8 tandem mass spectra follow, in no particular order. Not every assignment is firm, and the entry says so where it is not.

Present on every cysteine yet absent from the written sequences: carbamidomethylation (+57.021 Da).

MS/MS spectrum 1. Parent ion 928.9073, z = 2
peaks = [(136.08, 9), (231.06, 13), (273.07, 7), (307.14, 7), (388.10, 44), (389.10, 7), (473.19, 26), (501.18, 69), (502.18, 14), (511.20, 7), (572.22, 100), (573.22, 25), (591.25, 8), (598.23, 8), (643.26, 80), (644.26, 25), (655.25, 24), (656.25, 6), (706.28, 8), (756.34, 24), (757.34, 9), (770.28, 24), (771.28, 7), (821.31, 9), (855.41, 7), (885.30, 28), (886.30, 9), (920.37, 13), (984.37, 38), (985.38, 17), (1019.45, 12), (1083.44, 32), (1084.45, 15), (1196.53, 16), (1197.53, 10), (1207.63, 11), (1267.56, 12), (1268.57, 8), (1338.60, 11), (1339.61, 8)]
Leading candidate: no reliable match

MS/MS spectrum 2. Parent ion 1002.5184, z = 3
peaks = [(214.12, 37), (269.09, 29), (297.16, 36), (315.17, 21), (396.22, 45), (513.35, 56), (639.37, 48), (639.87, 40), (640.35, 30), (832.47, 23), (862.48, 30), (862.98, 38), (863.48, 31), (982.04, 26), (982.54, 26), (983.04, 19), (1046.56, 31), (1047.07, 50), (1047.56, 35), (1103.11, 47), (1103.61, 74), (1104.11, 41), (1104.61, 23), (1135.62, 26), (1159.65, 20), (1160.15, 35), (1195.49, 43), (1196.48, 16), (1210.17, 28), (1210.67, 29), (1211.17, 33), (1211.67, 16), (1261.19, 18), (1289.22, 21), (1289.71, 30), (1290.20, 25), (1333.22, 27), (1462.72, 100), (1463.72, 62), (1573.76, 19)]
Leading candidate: unknown

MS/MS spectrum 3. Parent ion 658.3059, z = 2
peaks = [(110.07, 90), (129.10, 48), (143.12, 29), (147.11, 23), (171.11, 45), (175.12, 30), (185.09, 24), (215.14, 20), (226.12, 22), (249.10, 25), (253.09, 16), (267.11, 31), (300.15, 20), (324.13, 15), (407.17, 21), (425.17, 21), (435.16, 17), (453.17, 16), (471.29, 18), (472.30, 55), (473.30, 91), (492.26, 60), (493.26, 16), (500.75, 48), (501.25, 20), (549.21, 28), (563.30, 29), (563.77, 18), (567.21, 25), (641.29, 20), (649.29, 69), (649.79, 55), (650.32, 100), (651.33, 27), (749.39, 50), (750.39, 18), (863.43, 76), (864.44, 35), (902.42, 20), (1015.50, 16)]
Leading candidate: none found

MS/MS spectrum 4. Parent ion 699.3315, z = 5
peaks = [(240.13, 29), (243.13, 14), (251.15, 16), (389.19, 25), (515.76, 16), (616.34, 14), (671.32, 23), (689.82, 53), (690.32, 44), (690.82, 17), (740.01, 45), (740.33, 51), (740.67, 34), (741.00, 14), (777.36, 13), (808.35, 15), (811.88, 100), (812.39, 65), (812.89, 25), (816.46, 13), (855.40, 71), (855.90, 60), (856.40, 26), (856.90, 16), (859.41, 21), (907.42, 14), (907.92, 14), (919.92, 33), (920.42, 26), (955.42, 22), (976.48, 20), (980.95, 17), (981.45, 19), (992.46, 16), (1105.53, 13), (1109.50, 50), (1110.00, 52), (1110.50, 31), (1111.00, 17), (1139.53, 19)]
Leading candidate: no confident match

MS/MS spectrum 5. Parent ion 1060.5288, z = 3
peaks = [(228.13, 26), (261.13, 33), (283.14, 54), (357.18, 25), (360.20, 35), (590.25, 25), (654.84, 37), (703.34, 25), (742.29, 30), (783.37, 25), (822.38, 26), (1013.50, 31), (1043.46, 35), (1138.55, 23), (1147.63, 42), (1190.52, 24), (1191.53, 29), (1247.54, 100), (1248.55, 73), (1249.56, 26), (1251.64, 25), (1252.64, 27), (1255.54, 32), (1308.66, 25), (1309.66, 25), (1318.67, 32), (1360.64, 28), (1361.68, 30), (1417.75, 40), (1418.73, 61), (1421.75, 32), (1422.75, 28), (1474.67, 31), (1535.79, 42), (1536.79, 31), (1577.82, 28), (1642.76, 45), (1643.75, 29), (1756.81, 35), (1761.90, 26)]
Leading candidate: unassigned

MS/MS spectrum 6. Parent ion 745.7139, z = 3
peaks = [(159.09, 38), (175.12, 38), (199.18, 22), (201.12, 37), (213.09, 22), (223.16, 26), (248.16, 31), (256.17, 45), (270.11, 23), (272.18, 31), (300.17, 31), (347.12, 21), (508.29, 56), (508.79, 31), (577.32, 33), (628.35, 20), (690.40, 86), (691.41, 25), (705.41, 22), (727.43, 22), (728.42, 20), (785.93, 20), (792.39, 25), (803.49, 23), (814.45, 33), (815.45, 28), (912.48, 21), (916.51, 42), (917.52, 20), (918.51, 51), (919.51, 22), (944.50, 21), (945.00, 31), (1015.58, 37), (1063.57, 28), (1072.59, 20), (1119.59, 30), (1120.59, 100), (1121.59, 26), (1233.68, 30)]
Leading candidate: not identified

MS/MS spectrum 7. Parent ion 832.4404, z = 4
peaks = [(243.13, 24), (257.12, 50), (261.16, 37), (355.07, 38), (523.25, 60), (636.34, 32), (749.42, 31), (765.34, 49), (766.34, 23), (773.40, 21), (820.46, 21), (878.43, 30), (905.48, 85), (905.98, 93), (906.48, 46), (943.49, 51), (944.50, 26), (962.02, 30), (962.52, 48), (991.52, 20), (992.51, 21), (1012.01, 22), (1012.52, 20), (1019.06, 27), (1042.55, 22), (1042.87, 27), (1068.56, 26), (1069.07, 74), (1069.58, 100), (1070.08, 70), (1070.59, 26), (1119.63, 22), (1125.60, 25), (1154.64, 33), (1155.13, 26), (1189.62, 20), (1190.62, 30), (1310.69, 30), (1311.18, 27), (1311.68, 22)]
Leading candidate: none found

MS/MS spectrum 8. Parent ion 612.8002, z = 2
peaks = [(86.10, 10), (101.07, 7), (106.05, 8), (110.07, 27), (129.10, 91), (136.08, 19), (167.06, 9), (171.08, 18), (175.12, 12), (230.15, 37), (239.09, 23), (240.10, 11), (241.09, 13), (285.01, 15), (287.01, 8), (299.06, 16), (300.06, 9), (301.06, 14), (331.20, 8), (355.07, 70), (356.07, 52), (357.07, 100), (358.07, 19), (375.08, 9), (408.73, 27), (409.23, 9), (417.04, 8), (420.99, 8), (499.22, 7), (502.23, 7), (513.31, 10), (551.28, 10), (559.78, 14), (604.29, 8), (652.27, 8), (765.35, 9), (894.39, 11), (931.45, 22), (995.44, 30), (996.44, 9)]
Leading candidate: not identified

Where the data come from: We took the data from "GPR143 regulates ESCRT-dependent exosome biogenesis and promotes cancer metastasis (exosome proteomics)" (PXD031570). Sample: Homo sapiens. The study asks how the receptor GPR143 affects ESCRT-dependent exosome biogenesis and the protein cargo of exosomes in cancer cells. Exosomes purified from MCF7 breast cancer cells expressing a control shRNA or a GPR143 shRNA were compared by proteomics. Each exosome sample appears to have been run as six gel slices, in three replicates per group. For these measurements the instrument was Q Exactive. Low-resolution MS/MS; allow 0.5 m/z on fragment masses.